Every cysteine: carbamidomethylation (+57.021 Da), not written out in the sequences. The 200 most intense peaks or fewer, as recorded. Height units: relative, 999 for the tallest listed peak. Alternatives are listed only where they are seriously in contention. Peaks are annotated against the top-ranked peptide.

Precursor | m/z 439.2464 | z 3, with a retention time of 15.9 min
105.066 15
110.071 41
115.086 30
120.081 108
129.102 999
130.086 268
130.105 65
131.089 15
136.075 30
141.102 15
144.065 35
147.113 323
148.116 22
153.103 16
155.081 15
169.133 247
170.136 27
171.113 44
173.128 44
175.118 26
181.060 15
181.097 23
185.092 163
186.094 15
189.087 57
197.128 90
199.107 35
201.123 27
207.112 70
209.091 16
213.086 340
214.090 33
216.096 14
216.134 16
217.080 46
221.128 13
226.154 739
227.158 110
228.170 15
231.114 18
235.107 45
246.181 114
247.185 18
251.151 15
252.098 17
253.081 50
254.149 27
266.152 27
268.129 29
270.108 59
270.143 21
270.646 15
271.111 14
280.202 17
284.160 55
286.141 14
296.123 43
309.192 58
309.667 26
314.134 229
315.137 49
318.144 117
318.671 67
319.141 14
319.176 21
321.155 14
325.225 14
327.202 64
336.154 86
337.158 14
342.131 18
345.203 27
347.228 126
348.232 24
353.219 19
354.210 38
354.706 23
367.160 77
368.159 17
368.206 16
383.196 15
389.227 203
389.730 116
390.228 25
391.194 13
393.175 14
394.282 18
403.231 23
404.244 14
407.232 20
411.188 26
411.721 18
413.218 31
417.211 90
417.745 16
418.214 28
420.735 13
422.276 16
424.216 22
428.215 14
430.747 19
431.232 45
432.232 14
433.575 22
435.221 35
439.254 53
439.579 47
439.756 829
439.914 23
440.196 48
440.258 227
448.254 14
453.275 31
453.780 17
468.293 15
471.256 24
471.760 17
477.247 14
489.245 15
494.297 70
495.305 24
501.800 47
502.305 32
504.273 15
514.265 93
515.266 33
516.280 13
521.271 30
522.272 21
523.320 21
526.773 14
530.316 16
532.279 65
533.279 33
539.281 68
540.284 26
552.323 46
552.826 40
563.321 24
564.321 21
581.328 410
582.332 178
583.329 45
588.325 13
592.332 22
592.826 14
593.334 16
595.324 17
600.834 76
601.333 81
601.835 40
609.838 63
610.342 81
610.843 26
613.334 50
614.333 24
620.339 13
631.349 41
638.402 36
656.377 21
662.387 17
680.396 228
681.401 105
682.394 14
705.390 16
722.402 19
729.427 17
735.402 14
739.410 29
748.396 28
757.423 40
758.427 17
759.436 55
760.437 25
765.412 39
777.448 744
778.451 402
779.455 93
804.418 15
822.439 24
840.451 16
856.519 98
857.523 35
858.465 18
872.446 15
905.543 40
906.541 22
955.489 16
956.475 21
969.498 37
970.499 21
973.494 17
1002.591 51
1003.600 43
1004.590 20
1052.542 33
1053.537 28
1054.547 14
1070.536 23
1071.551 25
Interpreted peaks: y1 at 147.113, y2 at 246.181, y3 at 347.228, y4 at 494.297, y5 at 581.328, y6 at 680.396, y7 at 777.448, y7++ at 389.227, y8 at 905.543, y8++ at 453.275, y9 at 1002.591, y9++ at 501.800, y10++ at 552.323, y11++ at 609.838, b2 at 213.086, b3 at 314.134, b4 at 411.188, b5 at 539.281, b5++ at 270.143, b6++ at 318.671, b7 at 735.402, b7++ at 368.206, b8 at 822.439, b8++ at 411.721, b9 at 969.498, y1-H2O at 129.102, y1-NH3 at 130.086, y2-H2O at 228.170, y5-H2O at 563.321, y6-H2O at 662.387, y7-H2O at 759.436, y11-H2O++ at 600.834, b3-H2O at 296.123, b4-H2O at 393.175, b5-H2O at 521.271, b6-H2O++ at 309.667, b8-H2O at 804.418, b10-H2O at 1052.542, b10-H2O++ at 526.773, a2 at 185.092, a3 at 286.141, precursor-NH3+++ at 433.575, internal-PV-CO at 169.133, internal-TP-CO at 171.113, internal-TV-CO at 173.128, internal-TP-H2O at 181.097, internal-DT-CO at 189.087, internal-PV at 197.128, internal-TP at 199.107, internal-TV at 201.123, internal-SF-CO at 207.112, internal-DT at 217.080, internal-PK at 226.154, internal-SF at 235.107, internal-PVS at 284.160, internal-TPK-H2O at 309.192, internal-SFT-H2O at 318.144, internal-KPV at 325.225, internal-TPK at 327.202, internal-SFT at 336.154, internal-PKPV at 422.276, internal-VSFT at 435.221, internal-PVSFT at 532.279, internal-PKPVSF at 656.377, imm(F) at 120.081, y1-H2O iso1 at 130.105, y1-NH3 iso1 at 131.089, y1 iso1 at 148.116, internal-PV-CO iso1 at 170.136, a2 iso1 at 186.094, b2 iso1 at 214.090, internal-PK iso1 at 227.158, y2 iso1 at 247.185, b5++ iso1 at 270.646, b3 iso1 at 315.137, b6++ iso1 at 319.176, internal-SFT iso1 at 337.158, y3 iso1 at 348.232, y7++ iso1 at 389.730, y7++ iso2 at 390.228, y8++ iso1 at 453.780, y4 iso1 at 495.305, y9++ iso1 at 502.305, b5-H2O iso1 at 522.272, internal-PVSFT iso1 at 533.279, b5 iso1 at 540.284, y10++ iso1 at 552.826, y5 iso1 at 582.332, y11-H2O++ iso1 at 601.333, y11-H2O++ iso2 at 601.835, y11++ iso1 at 610.342, y11++ iso2 at 610.843, y6 iso1 at 681.401, y7-H2O iso1 at 760.437, y7 iso1 at 778.451, y7 iso2 at 779.455, y8 iso1 at 906.541, b9 iso1 at 970.499, y9 iso1 at 1003.600, b10-H2O iso1 at 1053.537, b10-H2O iso2 at 1054.547
Candidates:
  PDTPKPVSFTVK 99%
Precursor error: -0.7 ppm; Intensity explained: 72%; Bonds covered: 11 of 11; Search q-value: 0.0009; Protein match: Cathelicidin antimicrobial peptide (CAMP, P49913); Position in protein: 71-82; Taxon: Homo sapiens

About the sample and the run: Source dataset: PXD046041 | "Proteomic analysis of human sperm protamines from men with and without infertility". Sample from Homo sapiens. The proteins underwent trypsin digestion. Acquisition was done on Orbitrap Fusion Lumos.